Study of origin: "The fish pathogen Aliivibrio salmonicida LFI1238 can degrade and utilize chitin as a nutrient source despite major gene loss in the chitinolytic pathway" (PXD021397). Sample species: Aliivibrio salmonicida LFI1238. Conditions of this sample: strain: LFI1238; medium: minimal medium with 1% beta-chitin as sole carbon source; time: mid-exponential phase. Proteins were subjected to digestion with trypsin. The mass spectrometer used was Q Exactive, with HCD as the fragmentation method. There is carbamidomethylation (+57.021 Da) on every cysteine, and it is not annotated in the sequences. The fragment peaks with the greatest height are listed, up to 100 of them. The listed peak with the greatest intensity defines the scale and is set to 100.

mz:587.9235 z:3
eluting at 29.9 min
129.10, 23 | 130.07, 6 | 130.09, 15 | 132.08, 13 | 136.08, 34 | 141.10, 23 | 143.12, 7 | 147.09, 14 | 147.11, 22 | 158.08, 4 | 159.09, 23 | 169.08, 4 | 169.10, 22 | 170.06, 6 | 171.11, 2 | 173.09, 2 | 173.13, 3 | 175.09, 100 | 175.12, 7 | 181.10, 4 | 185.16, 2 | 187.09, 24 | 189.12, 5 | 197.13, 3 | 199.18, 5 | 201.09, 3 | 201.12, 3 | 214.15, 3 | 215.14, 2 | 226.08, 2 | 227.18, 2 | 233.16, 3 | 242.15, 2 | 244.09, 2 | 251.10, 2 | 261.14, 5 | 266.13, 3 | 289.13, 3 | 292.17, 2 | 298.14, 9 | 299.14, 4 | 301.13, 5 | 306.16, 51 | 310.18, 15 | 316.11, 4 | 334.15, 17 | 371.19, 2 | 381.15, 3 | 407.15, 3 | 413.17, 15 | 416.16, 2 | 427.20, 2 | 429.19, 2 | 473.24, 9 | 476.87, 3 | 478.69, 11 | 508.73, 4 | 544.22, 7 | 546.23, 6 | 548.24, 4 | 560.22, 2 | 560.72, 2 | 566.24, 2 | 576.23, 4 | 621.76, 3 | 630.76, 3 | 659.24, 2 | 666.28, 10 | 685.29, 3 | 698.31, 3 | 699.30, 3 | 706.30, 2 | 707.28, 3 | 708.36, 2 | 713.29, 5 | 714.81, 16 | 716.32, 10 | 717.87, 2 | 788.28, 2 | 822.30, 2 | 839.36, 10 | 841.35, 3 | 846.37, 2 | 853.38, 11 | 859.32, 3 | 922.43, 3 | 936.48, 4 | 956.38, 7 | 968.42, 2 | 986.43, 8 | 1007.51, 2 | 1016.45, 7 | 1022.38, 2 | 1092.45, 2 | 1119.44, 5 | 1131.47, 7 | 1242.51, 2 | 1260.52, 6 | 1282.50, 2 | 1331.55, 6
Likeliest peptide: FWPAEDYHQDYYK [99%]
Mods: none | Calculated monoisotopic mass: 1760.7471 Da | Bond coverage: 10 of 12 | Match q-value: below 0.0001 | Source protein: Multifunctional fusion protein (msrA, B6EQ87) | Protein's organism: Aliivibrio salmonicida | Measured neutral mass: 1760.749 Da | Order not fixed by the main ion series: F1-W2, Q9-D10
Assigned peaks: a2 (306.16); immonium Y (136.08); y1-H2O (129.10); immonium W (159.09); y1 (147.11); b2 (334.15); y11^2 (714.81); y2 (310.18); PAED internal (413.17); y1-NH3 (130.09); y6 (853.38); y10^2 (666.28); y5 (716.32); y3 (473.24); PAE internal (298.14); DYHQ internal (544.22); y8 (1131.47); y7 (1016.45); y9 (1260.52); y10 (1331.55); PAEDYH internal (713.29); y7^2 (508.73); AED internal (316.11); PAEDY internal (576.23); y9^2 (630.76); HQD internal (381.15); y9-H2O^2 (621.76); y5-NH3 (699.30); y5-H2O (698.31); y11^3 (476.87); QDY internal (407.15); y8^2 (566.24); DYH internal (416.16); y2-H2O (292.17); y6^2 (427.20); YHQ internal (429.19); y11-NH3^2 (706.30); y9-H2O (1242.51)